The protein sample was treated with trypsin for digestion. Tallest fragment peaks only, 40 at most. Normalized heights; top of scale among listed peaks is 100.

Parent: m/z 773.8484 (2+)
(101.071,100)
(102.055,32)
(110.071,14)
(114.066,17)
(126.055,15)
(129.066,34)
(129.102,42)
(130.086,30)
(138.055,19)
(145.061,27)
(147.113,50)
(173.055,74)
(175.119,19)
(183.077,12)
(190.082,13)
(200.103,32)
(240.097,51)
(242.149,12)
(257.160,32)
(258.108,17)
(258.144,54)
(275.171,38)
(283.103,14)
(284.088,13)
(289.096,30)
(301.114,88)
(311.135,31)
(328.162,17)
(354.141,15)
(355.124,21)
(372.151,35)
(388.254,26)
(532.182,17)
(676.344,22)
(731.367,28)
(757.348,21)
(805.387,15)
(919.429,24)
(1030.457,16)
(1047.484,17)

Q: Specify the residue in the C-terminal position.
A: Lysine, written K.

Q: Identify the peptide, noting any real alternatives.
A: [+43.0058]-EQAQQNEC[+57.0215]QIQK (confidence 90%)

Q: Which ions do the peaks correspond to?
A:
101.071: Q immonium
102.055: E immonium
129.102: y1-H2O
130.086: y1-NH3
145.061: a1
147.113: y1
173.055: b1
200.103: internal-QA
242.149: internal-QI
257.160: y2-H2O
258.144: y2-NH3
275.171: y2
283.103: b2-H2O
284.088: b2-NH3
289.096: internal-C[+57.0215]Q
301.114: b2
328.162: internal-QAQ
354.141: b3-H2O
355.124: b3-NH3
372.151: b3
388.254: y3
532.182: internal-QNEC[+57.0215]
676.344: y5
805.387: y6
919.429: y7
1030.457: y8-NH3
1047.484: y8

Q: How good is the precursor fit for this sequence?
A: Expected m/z 773.8494; deviation -1.2 ppm.

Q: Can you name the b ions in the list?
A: b1, b2 and b3.

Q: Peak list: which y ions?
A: y1, y2, y3, y5, y6, y7 and y8.